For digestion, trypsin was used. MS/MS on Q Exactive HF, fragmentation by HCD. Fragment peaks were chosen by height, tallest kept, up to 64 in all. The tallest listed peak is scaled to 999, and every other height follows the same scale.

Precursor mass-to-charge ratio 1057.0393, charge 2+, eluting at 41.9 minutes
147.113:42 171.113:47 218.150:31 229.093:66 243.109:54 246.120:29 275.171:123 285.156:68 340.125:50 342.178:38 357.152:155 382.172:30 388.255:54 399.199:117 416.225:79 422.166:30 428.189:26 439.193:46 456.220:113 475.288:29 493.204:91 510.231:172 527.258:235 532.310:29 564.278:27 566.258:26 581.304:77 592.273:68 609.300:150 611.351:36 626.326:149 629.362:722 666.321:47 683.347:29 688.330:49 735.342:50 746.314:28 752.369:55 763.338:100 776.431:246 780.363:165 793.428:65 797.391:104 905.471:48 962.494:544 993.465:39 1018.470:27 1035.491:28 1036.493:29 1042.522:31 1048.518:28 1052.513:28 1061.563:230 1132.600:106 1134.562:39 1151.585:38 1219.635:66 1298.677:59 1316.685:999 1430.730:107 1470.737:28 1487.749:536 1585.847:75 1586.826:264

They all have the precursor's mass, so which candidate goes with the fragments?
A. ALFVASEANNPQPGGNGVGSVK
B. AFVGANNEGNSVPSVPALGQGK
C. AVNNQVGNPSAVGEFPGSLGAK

Candidate C: AVNNQVGNPSAVGEFPGSLGAK.

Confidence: 99%
Labelled peaks: 147.11 (y1); 218.15 (y2); 275.17 (y3); 388.26 (y4); 475.29 (y5); 532.31 (y6); 629.36 (y7); 776.43 (y8); 905.47 (y9); 962.49 (y10); 1061.56 (y11); 1132.60 (y12); 1219.64 (y13); 1316.69 (y14); 1430.73 (y15); 1487.75 (y16); 1586.83 (y17); 171.11 (b2); 285.16 (b3); 399.20 (b4); 527.26 (b5); 626.33 (b6); 683.35 (b7); 797.39 (b8); 1052.51 (b11); 1151.59 (b12); 611.35 (y7-H2O); 1298.68 (y14-H2O); 382.17 (b4-NH3); 510.23 (b5-NH3); 609.30 (b6-NH3); 666.32 (b7-NH3); 780.36 (b8-NH3); 1035.49 (b11-NH3); 1134.56 (b12-NH3); 1048.52 (p-NH3(2+)); 229.09 (int. NN); 243.11 (int. NQ); 342.18 (int. NQV); 357.15 (int. NNQ); 456.22 (int. VNNQ); 1036.49 (b11-NH3 M+1)